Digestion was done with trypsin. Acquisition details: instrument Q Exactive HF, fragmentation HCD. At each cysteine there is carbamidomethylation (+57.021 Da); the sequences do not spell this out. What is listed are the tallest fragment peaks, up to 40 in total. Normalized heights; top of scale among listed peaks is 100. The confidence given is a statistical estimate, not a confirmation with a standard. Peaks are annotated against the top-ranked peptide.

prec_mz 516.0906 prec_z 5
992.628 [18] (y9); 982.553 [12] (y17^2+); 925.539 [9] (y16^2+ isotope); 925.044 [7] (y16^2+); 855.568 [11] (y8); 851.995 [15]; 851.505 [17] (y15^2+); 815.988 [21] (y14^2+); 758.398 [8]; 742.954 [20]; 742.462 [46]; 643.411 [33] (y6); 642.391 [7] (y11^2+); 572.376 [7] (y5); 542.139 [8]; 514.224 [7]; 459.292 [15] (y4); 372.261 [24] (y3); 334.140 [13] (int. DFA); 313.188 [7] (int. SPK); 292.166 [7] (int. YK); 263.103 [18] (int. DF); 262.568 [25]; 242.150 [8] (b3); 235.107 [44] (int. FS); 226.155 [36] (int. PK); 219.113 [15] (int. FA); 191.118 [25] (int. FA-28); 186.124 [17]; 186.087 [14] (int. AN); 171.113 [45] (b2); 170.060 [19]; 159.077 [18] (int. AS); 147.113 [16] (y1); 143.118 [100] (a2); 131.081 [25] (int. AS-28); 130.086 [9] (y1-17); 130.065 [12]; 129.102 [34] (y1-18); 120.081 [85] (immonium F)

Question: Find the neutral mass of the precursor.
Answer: By the relation M = (m/z − 1.00728) × 5, M is 2575.417 Da.

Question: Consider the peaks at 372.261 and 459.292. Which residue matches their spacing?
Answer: A difference of 87.031 is observed; it matches serine (S), residue mass 87.032.

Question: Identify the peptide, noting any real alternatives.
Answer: GLASANVDFAFSLYKHLVALSPKK
Conf.: 0.99
Other contenders: nothing close

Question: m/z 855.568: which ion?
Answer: Ion: y8. m/z: 855.568. Corresponds to the last 8 residues (LVALSPKK), charge 1+.

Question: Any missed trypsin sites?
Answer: 2 found, after K15 and K23.